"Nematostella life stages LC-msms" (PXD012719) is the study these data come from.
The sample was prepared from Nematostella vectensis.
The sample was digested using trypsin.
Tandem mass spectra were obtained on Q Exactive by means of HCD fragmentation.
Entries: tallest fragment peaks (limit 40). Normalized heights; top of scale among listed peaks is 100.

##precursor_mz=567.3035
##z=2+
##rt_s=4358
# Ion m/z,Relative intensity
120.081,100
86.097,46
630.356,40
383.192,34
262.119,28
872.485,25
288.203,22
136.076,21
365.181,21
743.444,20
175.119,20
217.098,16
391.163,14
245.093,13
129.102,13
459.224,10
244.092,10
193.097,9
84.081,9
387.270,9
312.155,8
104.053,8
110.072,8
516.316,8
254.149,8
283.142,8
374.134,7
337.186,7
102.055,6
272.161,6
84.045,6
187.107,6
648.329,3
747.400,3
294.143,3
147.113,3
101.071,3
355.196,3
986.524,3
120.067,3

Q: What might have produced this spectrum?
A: FNEINEVIR
Probability: 99%

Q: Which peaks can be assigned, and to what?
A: 175.119 y1 | 288.203 y2 | 387.270 y3 | 516.316 y4 | 630.356 y5 | 743.444 y6 | 872.485 y7 | 986.524 y8 | 262.119 b2 | 391.163 b3 | 245.093 b2-NH3 | 374.134 b3-NH3 | 244.092 int(NE) | 84.045 immonium E-H2O | 86.097 immonium L/I | 102.055 immonium E | 120.081 immonium F

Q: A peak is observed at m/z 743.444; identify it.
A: m/z 743.444 is y6: the last 6 residues (INEVIR), charge 1+.

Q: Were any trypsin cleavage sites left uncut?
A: There are none.

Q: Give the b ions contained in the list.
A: b2 and b3.

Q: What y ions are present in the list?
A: y1, y2, y3, y4, y5, y6, y7 and y8.